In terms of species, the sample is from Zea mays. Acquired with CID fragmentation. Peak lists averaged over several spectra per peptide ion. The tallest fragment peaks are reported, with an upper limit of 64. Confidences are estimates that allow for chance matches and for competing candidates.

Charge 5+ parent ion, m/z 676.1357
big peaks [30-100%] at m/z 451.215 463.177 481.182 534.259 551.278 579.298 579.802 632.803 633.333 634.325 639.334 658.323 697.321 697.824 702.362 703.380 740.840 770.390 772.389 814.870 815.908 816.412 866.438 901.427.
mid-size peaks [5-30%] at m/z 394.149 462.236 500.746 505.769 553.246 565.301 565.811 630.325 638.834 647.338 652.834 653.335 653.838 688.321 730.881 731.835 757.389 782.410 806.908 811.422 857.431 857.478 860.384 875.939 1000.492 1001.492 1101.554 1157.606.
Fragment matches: {"534.259": "y5", "633.333": "y6", "770.390": "y7", "901.427": "y8", "451.215": "y8^2", "1000.492": "y9", "500.746": "y9^2", "1101.554": "y10", "551.278": "y10^2", "632.803": "y11^2", "697.321": "y12^2", "740.840": "y13^2", "462.236": "b4", "647.338": "b6", "857.478": "b8", "1157.606": "b10", "579.298": "b10^2", "652.834": "b11^2", "702.362": "b12^2", "730.881": "b13^2", "688.321": "y12-H2O^2", "731.835": "y13-H2O^2", "630.325": "b6-NH3", "772.389": "b14-H2O^2", "815.908": "b15-H2O^2", "816.412": "b15-NH3^2", "866.438": "b16-H2O^2", "394.149": "internal EYT", "481.182": "internal SEYT", "658.323": "internal PIYHF", "757.389": "internal PIYHFV", "579.802": "b10^2 M+1", "653.335": "b11^2 M+1", "653.838": "b11^2 M+2", "697.824": "y12^2 M+1", "1001.492": "y9 M+1"}
Peptide: FSINGKPIYHFVGTSTFSEYTVMHVGC[Carbamidomethyl]VAK (99%)
Elemental formula: C155H230N38O43S2
Share of listed intensity explained: 77%
From protein: Alcohol dehydrogenase 1 (ADH1, P00333)
Position in protein: 133-162
Taxon: Zea mays